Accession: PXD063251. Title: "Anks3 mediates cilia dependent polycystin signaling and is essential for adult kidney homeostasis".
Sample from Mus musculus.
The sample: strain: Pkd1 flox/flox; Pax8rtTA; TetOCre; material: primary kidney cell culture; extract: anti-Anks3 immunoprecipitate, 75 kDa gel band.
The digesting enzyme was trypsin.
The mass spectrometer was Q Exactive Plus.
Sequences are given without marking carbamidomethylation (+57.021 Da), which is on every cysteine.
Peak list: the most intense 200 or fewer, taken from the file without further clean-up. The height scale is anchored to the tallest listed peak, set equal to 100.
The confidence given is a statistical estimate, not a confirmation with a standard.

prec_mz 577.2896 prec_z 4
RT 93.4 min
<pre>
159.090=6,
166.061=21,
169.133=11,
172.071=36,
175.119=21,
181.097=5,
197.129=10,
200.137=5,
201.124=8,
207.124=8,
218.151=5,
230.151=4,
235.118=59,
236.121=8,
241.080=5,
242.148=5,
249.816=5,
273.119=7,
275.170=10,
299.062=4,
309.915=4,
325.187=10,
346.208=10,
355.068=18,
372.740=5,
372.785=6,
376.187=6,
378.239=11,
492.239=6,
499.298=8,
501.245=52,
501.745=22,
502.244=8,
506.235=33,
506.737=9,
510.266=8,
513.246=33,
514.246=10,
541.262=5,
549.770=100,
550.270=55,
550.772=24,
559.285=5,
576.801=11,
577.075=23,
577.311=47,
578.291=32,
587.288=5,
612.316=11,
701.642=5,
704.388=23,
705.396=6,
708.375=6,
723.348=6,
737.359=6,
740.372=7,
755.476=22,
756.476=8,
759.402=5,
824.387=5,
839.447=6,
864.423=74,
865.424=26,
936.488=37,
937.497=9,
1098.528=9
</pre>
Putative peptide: GNTPVQVHFLDPHCSASLAGAK, 0.99
Chemical formula: C100H156N30O31S
Calculated mass: 2305.1273 Da
Precursor mass error: +0.8 ppm
Intensity explained: 61%
Bonds covered: 11 of 21
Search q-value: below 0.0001
Protein: Rhophilin-2 (Rhpn2, Q8BWR8)
Organism: Mus musculus
Precursor neutral mass: 2305.129 Da
Peaks accounted for:
218.151 → y2+
275.170 → y3+
346.208 → y4+
230.151 → y5++
704.388 → y8+
864.423 → y9+
501.245 → y10++
1098.528 → y11+
549.770 → y11++
737.359 → y14++
172.071 → b2+
273.119 → b3+
200.137 → y2-H2O+
201.124 → y2-NH3+
492.239 → y10-H2O++
541.262 → y11-NH3++
169.133 → PV-CO internal
197.129 → PV internal
207.124 → PH-CO internal
235.118 → PH internal
242.148 → LAG internal
325.187 → PVQ internal
376.187 → FLD internal
513.246 → HFLD internal
236.121 → PH internal isotope
501.745 → y10++ isotope
502.244 → y10++ 2nd isotope
514.246 → HFLD internal isotope
550.270 → y11++ isotope
550.772 → y11++ 2nd isotope
705.396 → y8+ isotope
865.424 → y9+ isotope